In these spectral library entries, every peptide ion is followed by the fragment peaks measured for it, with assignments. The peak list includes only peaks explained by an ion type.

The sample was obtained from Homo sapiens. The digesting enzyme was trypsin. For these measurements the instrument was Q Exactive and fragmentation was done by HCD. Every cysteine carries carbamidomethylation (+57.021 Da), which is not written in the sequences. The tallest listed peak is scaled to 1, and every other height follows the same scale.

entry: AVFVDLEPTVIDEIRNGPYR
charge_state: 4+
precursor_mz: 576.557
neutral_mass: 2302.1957
moz: [765.405,143.118,120.081,616.822,666.355,716.879,171.113,219.149,362.170,560.280,502.767,102.055,943.981,201.123,510.606,247.144,438.245,820.921,229.118,318.181,199.108,175.119,532.276,358.160,830.425,886.468,181.097,877.964,829.926,1102.522,707.876,280.165,1215.616,243.133,606.298,877.460,645.359,328.186,526.285,298.176,774.398,215.103]
ab: [1.000,0.623,0.586,0.550,0.475,0.472,0.383,0.349,0.331,0.311,0.268,0.258,0.180,0.172,0.168,0.165,0.140,0.132,0.125,0.120,0.118,0.102,0.095,0.094,0.084,0.081,0.074,0.069,0.066,0.054,0.053,0.051,0.050,0.049,0.047,0.046,0.046,0.043,0.042,0.026,0.024,0.023]
assignment: ["y13++","a2","F immonium","y10++","y11++","y12++","b2","VF-CO internal","FVD internal","y9++","y8++","E immonium","y16++","TV internal","y13+++","VF internal","y7++","y14-H2O++","DL internal","b3","PT internal","y1","b5","DLE internal","y14++ iso1","y15++","PT-H2O internal","y15-NH3++","y14++","y9-NH3","y12-H2O++","PTV-H2O internal","y10-NH3","LE internal","y5","y15-H2O++","b6","VDL internal","PTVID internal","PTV internal","b7","VD internal"]
Posterior probability: 99%

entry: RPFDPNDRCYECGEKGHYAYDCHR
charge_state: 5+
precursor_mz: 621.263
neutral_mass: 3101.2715
moz: [136.076,516.255,750.297,706.964,499.227,110.071,587.234,821.335,301.129,472.209,175.119,725.812,784.997,984.398,661.287,492.702,273.134,236.607,746.820,102.055,551.558,133.043,589.748,120.081,312.177]
ab: [1.000,0.893,0.599,0.568,0.557,0.412,0.286,0.277,0.269,0.253,0.242,0.232,0.140,0.134,0.126,0.125,0.123,0.122,0.120,0.101,0.097,0.063,0.056,0.050,0.048]
assignment: ["Y immonium","b4","y5","b17+++","b4-NH3","H immonium","y4","y6","HY internal","y3","y1","b11++","b19+++","y7","b10++","y7++","HY-CO internal","y3++","y12++","E immonium","y13+++","C(cam) immonium","y9++","F immonium","y2"]
Posterior probability: 99%

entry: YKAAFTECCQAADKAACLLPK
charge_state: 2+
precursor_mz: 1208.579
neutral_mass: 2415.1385
moz: [244.165,1086.994,129.102,1030.451,1516.613,1605.753,1157.631,1200.059,1835.840,900.531,1259.518,581.307,1734.800,2173.987,226.155,357.249,1015.551,2172.996,1027.473,1401.589,991.957,292.164,701.396,1062.983,1199.575,811.395,1330.548,1078.492,1086.589,1445.713]
ab: [1.000,0.873,0.430,0.401,0.392,0.388,0.303,0.297,0.296,0.292,0.271,0.269,0.258,0.211,0.161,0.156,0.149,0.129,0.128,0.126,0.123,0.121,0.120,0.120,0.117,0.115,0.105,0.103,0.101,0.086]
assignment: ["y2","b19++","y1-H2O","b18++","b13","y14","y11","precursor-NH3++","y16","y8","b10","b5","y15","b19 iso1","y2-H2O","y3","y9","b19","y18++","b12","y17++","b2","y6","y19++","precursor-H2O++","b7","b11","b19-NH3++","y10","y13"]
Posterior probability: 98%

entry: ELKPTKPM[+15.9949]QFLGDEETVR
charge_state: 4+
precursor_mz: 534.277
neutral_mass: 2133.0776
moz: [375.235,504.277,175.119,102.055,120.081,633.318,805.366,274.187,215.139,486.267,615.309,599.816,787.355,748.347,245.077,608.822,327.202,173.055,597.298,243.133,158.092,217.082,1067.547,245.095,526.283,353.218,751.888,373.154,751.387,257.160,188.121,742.381,699.348,520.222,730.336,551.317]
ab: [1.000,0.782,0.636,0.499,0.478,0.372,0.368,0.287,0.270,0.268,0.267,0.164,0.146,0.131,0.104,0.093,0.092,0.090,0.083,0.081,0.077,0.077,0.076,0.076,0.076,0.068,0.068,0.061,0.061,0.058,0.058,0.056,0.055,0.054,0.053,0.051]
assignment: ["y3","y4","y1","a1","F immonium","y5","y7","y2","a2","y4-H2O","y5-H2O","b10-H2O++","y7-H2O","y6","DE internal","b10++","KPT internal","GD internal","y10++","b2","y1-NH3","DE-CO internal","precursor++","PM[+15.9949] internal","b9-H2O++","b3-H2O","b13++ iso1","PM[+15.9949]Q internal","b13++","y2-NH3","y3++","b13-H2O++","PTKPM[+15.9949]Q internal","PM[+15.9949]QF internal","y6-H2O","b5-H2O"]
Posterior probability: 99%